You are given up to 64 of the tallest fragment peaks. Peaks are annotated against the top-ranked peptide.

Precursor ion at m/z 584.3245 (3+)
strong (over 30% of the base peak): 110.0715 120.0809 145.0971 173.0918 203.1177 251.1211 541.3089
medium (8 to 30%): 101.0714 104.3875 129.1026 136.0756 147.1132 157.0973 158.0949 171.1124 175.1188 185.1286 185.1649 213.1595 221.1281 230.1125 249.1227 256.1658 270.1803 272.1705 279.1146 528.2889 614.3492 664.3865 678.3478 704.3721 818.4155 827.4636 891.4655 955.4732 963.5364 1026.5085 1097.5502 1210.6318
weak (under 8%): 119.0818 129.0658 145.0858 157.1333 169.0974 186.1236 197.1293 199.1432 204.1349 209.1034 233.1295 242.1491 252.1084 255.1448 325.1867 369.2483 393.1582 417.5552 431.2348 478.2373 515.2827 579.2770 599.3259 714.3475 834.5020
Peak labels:
y1	175.1188
y2	272.1705
y5	541.3089
y6	704.3721
y7	818.4155
y8	955.4732
y8++	478.2373
y9	1026.5085
y10	1097.5502
y11	1210.6318
b2	173.0918
y1-NH3	158.0949
y2-NH3	255.1448
b4-H2O	325.1867
a2	145.0971
int(GV-CO)	129.1026
int(GV)	157.0973
int(AL-CO)	157.1333
int(PA)	169.0974
int(LG)	171.1124
int(AL)	185.1286
int(VL-CO)	185.1649
int(VV)	199.1432
int(AH)	209.1034
int(VL)	213.1595
int(ALG)	242.1491
int(HN)	252.1084
int(GVV)	256.1658
int(LGV)	270.1803
int(LGVV)	369.2483
immonium H	110.0715
immonium Y	136.0756
Candidate peptides:
- TALGVVLAAHNYPATPR (0.99)
Theoretical neutral mass: 1749.9526 Da
Error: -0.5 ppm
Intensity explained: 55%
Likely also present: TQFWHQLVDAPGQAR/3 at m/z 585.30, with b2 230.1125, y4 431.2348, y5 528.2889, y6 599.3259, y7 714.3475

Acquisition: The specimen is from Bordetella bronchiseptica. Recorded for this sample: material: cells; medium: Stainer-Scholte medium. enzyme=trypsin. What were the spectra measured on? Q Exactive.